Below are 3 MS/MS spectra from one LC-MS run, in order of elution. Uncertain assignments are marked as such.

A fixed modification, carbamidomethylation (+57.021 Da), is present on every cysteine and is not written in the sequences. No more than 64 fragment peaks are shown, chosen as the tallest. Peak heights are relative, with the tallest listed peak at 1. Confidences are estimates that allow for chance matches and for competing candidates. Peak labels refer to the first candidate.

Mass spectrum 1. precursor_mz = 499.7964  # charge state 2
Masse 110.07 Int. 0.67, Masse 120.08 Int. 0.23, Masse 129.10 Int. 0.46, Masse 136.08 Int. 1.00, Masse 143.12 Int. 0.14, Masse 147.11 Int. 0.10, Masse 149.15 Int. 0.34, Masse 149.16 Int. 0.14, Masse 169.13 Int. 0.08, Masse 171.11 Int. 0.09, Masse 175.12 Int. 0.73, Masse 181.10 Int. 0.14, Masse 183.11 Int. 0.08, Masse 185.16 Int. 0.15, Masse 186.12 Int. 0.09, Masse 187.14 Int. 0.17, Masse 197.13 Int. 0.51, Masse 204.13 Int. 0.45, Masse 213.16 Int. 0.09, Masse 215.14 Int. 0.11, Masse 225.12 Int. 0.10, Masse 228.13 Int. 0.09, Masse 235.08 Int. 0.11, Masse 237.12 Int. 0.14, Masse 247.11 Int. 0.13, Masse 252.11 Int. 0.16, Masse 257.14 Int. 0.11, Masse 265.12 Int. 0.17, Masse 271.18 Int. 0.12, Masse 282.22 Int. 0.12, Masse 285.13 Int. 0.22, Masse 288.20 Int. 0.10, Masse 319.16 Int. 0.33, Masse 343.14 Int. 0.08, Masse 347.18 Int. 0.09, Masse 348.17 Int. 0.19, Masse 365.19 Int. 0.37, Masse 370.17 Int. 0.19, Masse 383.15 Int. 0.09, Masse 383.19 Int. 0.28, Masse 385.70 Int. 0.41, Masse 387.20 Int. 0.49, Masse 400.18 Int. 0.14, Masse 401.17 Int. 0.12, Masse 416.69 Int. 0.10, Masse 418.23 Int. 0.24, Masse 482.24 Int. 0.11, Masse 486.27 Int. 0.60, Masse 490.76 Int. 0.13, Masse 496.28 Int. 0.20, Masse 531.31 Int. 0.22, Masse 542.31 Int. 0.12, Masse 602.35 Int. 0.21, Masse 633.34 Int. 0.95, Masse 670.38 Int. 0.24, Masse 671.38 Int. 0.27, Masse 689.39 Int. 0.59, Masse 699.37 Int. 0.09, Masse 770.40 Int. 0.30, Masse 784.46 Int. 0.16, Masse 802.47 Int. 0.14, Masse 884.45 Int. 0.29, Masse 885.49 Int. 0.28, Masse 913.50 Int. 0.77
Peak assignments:
129.10	y1-H2O
147.11	y1
169.13	a2
186.12	y2-H2O
197.13	b2
204.13	y2
282.22	a3
319.16	y3
418.23	y4
531.31	y5
602.35	y6
671.38	y7-H2O
689.39	y7
784.46	y8-H2O
802.47	y8
Interpretation: LT(-18.01)LSALVDGK (confidence 80%); or LTLS(-18.01)ALVDGK (confidence 5%)
Localization is not certain.
Measured neutral mass: 997.578 Da

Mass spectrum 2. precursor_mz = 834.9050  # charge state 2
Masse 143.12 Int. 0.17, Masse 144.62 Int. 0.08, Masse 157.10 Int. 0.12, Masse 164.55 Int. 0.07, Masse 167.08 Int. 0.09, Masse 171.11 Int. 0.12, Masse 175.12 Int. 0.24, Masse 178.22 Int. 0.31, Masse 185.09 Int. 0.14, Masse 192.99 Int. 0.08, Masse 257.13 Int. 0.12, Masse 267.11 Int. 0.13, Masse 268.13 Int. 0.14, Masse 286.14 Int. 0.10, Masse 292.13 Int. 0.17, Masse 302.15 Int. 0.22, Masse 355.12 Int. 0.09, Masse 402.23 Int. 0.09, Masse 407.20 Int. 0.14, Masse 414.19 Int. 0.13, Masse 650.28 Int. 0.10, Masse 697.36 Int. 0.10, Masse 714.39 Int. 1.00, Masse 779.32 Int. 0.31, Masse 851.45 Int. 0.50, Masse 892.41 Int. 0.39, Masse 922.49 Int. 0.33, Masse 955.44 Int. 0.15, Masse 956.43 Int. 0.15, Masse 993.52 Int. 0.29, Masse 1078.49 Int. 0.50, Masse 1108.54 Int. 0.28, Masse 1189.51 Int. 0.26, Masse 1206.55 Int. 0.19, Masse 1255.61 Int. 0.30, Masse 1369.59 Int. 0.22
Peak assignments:
157.10	a2
167.08	b2-H2O
175.12	y1
185.09	b2
268.13	b3-H2O
286.14	b3
414.19	b4
697.36	y6-NH3
714.39	y6
851.45	y7
922.49	y8
955.44	b9
993.52	y9
1108.54	y10
1255.61	y11
Interpretation: PSTQFDAAHPTNVQR (confidence 99%)
Backbone bonds with an ion: 9 of 14
Measured neutral mass: 1667.795 Da
Specificity: one end was not made by the enzyme

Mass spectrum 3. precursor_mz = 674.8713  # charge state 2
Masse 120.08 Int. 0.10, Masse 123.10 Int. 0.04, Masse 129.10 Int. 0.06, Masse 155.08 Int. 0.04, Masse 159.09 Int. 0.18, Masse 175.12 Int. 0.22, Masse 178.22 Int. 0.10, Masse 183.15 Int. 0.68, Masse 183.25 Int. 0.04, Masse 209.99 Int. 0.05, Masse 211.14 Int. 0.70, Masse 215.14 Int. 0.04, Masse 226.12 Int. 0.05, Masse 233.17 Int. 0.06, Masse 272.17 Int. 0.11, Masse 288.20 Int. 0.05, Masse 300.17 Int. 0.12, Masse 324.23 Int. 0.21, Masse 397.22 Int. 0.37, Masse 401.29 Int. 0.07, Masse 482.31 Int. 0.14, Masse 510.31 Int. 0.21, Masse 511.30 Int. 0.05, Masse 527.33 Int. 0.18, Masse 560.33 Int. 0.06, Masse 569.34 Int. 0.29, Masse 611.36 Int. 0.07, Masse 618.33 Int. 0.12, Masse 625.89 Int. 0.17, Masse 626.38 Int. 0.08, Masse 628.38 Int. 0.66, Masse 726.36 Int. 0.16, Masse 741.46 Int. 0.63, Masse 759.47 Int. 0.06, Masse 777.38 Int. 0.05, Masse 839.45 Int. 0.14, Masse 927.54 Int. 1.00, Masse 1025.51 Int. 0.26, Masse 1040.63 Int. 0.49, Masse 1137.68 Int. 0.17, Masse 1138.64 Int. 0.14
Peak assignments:
159.09	Imm-W
175.12	y1
183.15	a2
211.14	b2
215.14	int. LT
272.17	int. LW-CO
288.20	y2
300.17	int. LW
324.23	b3
397.22	int. PLW
401.29	y3
482.31	a4
510.31	b4
527.33	y5-H3PO4
569.34	y10-H3PO4++
611.36	int. PLWLT
618.33	y10++
625.89	precursor-H3PO4++
628.38	y6-H3PO4
726.36	y6
741.46	y7-H3PO4
839.45	y7
927.54	y8-H3PO4
1025.51	y8
1040.63	y9-H3PO4
1137.68	y10-H3PO4
Interpretation: IPLWLTGS(+79.97)LLR (confidence 95%)
Backbone bonds with an ion: 8 of 10
Measured neutral mass: 1347.728 Da

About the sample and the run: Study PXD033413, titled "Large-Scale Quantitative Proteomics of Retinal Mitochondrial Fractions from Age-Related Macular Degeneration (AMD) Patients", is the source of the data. The sample comes from Homo sapiens. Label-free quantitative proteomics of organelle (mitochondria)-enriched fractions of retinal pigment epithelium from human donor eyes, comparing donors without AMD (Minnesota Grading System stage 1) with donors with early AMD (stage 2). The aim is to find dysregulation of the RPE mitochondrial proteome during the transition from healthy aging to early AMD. Recorded for this sample: material: retinal pigment epithelium, organelle-enriched fraction; clinical group: early AMD (Minnesota Grading System stage 2). Proteins were cut into peptides with trypsin. The measurements were made on Orbitrap Fusion Lumos.